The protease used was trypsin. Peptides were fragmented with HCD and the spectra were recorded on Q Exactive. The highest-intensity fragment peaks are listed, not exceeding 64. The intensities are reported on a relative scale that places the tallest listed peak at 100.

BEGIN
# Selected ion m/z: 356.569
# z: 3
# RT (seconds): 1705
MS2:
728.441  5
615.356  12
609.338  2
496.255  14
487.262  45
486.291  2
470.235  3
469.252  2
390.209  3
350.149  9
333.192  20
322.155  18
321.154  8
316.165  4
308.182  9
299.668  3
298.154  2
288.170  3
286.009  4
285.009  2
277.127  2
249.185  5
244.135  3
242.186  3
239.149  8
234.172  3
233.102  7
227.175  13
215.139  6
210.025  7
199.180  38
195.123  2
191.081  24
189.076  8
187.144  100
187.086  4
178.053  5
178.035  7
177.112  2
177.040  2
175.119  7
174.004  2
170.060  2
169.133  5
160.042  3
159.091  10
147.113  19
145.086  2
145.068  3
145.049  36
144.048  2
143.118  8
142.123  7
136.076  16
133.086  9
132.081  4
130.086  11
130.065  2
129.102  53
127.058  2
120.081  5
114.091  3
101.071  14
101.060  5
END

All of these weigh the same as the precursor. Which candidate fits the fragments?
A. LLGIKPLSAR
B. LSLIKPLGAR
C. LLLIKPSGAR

Answer: C
For the b and y ions, the match counts are 3 for A, 1 for B and 8 for C.

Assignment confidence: firm
Explained peaks: 175.119 y1 | 390.209 y4 | 487.262 y5 | 244.135 y5²⁺ | 615.356 y6 | 308.182 y6²⁺ | 728.441 y7 | 227.175 b2 | 469.252 y5-H2O | 470.235 y5-NH3 | 299.668 y6-NH3²⁺ | 199.180 a2